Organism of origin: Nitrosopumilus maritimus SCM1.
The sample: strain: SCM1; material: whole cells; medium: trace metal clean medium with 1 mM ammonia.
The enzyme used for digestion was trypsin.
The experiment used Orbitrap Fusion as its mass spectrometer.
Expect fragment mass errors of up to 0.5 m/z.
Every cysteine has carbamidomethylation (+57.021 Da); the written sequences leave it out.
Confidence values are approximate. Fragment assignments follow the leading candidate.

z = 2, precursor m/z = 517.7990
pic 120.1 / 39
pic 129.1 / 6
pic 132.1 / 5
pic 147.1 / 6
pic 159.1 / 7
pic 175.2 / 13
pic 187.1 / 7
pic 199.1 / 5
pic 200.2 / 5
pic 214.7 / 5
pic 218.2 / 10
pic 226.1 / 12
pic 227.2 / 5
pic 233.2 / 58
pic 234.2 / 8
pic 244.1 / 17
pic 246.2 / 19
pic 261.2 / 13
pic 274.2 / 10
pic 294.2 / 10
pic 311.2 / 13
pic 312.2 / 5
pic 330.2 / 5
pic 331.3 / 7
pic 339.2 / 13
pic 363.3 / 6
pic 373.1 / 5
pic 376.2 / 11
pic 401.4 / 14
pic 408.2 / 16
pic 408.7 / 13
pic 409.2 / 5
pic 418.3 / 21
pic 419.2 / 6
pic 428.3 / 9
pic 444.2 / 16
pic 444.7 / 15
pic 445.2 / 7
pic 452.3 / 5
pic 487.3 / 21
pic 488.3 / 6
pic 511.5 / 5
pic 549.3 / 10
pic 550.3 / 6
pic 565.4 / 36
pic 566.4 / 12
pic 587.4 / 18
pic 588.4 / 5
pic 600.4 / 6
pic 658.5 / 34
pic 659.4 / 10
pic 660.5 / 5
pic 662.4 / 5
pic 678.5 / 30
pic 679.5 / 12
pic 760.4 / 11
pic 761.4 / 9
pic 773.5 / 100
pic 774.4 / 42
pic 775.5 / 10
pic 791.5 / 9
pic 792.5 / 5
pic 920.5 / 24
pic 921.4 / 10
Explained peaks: immonium F (120.1), y1-H2O (129.1), y1 (147.1), y2-H2O (200.2), y2 (218.2), b2-H2O (226.1), b2 (244.1), y3 (331.3), b3-H2O (339.2), y4 (418.3), y4 13C (419.2), b4-H2O (452.3), y5 (565.4), y5 13C (566.4), b5-NH3 (600.4), y6 (678.5), y6 13C (679.5), y7 (791.5), y7 13C (792.5)
Possible sequences: {"ENILFSLAK": 0.99}
Molecular formula: C48H79N11O14
Mass error: +2.6 ppm
Explained intensity: 29%
Bonds covered: 7 of 8
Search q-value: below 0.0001
Species: Nitrosopumilus maritimus
Observed mass: 1033.583 Da
Order taken from the database: E1-N2